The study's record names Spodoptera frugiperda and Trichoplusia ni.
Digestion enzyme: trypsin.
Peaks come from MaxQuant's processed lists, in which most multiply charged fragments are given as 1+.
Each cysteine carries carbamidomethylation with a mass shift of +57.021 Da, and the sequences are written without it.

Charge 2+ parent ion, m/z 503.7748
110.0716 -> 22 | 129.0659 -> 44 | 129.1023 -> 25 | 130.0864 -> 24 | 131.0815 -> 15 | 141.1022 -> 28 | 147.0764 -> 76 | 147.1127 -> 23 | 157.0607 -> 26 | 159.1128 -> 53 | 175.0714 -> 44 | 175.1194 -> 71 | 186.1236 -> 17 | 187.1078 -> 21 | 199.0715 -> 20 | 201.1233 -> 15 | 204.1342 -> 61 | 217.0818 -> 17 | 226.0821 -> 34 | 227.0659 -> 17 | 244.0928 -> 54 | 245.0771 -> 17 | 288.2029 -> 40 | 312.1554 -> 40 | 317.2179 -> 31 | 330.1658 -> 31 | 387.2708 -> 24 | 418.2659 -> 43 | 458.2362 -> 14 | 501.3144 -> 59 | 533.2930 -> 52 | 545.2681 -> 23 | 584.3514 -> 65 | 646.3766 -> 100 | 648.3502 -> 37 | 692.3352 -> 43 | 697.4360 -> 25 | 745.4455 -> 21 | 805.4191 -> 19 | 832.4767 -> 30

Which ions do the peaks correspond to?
{"646.3766": "y6", "147.0764": "a2", "204.1342": "y2", "244.0928": "b3-H2O", "533.2930": "y5", "175.0714": "b2", "418.2659": "y4", "312.1554": "internal IDT-H2O", "317.2179": "y3", "330.1658": "internal IDT", "832.4767": "y8", "157.0607": "b2-H2O", "129.1023": "y1-H2O", "130.0864": "y1-NH3", "147.1127": "y1", "187.1078": "y2-NH3", "745.4455": "y7", "199.0715": "internal DT-H2O", "186.1236": "y2-H2O", "217.0818": "internal DT"}

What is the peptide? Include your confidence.
SSSVIDTLGK (almost certain)

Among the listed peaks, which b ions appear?
b2.